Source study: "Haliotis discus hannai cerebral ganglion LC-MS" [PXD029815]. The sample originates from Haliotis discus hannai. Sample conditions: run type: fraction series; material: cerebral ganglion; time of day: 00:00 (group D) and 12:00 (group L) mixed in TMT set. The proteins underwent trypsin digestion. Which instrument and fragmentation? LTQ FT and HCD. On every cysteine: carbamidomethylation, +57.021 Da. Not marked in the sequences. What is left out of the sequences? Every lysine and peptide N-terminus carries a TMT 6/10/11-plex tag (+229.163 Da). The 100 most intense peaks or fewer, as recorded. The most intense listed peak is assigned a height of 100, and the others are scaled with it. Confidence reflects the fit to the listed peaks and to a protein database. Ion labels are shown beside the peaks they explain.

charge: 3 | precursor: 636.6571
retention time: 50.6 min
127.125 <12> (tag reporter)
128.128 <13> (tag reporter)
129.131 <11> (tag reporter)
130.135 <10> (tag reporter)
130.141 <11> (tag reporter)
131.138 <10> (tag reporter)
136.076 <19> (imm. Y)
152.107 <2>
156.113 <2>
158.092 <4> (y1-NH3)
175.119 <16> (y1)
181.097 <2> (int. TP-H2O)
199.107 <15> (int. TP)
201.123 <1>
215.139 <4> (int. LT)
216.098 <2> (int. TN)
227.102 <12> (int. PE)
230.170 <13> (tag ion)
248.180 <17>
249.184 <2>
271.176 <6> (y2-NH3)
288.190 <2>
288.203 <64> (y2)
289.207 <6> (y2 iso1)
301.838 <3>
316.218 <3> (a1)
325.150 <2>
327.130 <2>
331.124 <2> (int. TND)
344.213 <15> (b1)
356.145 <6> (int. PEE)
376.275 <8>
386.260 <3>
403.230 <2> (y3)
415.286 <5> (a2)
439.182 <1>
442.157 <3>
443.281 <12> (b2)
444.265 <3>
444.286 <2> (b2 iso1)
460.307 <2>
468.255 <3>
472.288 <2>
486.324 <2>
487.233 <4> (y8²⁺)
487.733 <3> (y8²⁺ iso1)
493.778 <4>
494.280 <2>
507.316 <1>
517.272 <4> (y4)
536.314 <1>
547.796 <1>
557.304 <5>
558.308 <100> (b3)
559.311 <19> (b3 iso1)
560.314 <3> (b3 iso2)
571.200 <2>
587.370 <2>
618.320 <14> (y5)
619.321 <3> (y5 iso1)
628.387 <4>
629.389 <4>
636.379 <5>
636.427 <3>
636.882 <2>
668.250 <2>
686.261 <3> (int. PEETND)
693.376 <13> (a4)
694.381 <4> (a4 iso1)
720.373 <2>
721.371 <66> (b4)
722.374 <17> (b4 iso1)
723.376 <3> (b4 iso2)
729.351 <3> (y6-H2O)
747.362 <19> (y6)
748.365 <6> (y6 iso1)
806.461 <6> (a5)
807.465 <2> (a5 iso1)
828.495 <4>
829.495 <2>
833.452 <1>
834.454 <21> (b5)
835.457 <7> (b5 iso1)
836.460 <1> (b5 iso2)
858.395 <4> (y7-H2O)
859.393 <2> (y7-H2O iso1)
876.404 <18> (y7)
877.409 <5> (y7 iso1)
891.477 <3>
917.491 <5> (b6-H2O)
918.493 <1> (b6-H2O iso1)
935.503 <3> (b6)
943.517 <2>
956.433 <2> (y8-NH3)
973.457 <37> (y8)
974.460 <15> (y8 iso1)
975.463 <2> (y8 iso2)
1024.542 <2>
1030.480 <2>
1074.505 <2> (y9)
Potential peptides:
1. NVDYLTPEETNDLR: 99%
Mods: only the fixed ones
Chemical formula: C79[13C]4H131N20[15N]O30
Monoisotopic mass: 1906.9475 Da
Error: +1.0 ppm
Cleavages seen: 13 of 13
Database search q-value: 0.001
Protein: Hemocyanin type 1 (A0A7R6RYX0)
Position in protein: 858-871
Residues the ladder does not order: none